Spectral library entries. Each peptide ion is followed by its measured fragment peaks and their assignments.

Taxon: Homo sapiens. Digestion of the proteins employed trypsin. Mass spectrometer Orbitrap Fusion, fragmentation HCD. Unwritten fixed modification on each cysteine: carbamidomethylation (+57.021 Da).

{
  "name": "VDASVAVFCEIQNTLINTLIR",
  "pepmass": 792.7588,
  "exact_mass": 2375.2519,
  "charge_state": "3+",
  "peaks": [[120.081, 5, "Imm-F"], [159.092, 8], [165.103, 6], [173.451, 15], [175.119, 13, "y1"], [187.108, 8, "a2"], [215.102, 35, "b2"], [240.134, 7], [279.117, 7], [286.139, 8, "b3"], [290.080, 23, "internal-CE"], [308.105, 10, "internal-FC"], [339.203, 10], [346.138, 11], [355.161, 37, "b4-H2O"], [373.171, 9, "b4"], [401.290, 9, "y3"], [426.196, 10], [437.147, 35, "internal-FCE"], [444.209, 11], [454.228, 26, "b5-H2O"], [502.337, 10, "y4"], [525.264, 11, "b6-H2O"], [543.277, 27, "b6"], [616.374, 60, "y5"], [729.458, 100, "y6"], [842.544, 65, "y7"], [943.590, 46, "y8"], [1021.605, 9], [1039.625, 12, "y9-H2O"], [1040.607, 13, "y9-NH3"], [1057.640, 83, "y9"], [1168.666, 50, "y10-NH3"], [1185.697, 63, "y10"], [1298.767, 12, "y11"], [1299.779, 12, "y11 M+1"], [1410.798, 9, "y12-NH3"]]
}
Assignment confidence: 0.99

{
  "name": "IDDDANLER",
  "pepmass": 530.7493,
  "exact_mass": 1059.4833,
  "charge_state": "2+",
  "peaks": [[136.076, 4], [175.119, 21, "y1"], [181.061, 5], [183.112, 5], [201.123, 17, "a2"], [216.098, 31], [229.118, 13, "b2"], [242.151, 4], [289.162, 49], [304.160, 4, "y2"], [404.189, 4], [491.222, 23], [602.325, 42, "y5"], [604.306, 28], [612.381, 4], [715.342, 9], [717.357, 35, "y6"], [732.363, 22], [818.329, 5], [832.379, 74, "y7"], [845.452, 29], [929.405, 11], [930.383, 6, "y8-NH3"], [947.405, 100, "y8"]]
}
Assignment confidence: 0.99

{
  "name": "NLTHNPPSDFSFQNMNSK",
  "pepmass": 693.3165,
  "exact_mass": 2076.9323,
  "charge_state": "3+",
  "peaks": [[120.081, 100, "Imm-F"], [141.692, 6], [161.820, 6], [173.447, 30], [200.139, 23, "a2"], [234.144, 7, "y2"], [348.187, 25, "y3"], [353.156, 8, "internal-THN"], [397.171, 13, "internal-PPSD"], [479.232, 10, "y4"], [563.259, 8, "b5-NH3"], [580.287, 69, "b5"], [593.273, 49, "y5"], [677.330, 14, "b6"], [703.332, 8, "y6-H2O"], [704.302, 42, "y6-NH3"], [721.329, 39, "y6"], [749.320, 14], [868.394, 51, "y7"], [955.430, 38, "y8"], [976.443, 48, "b9"], [1103.495, 11], [1192.536, 9, "b11-H2O"], [1193.544, 11, "b11-NH3"]]
}
Assignment confidence: 0.99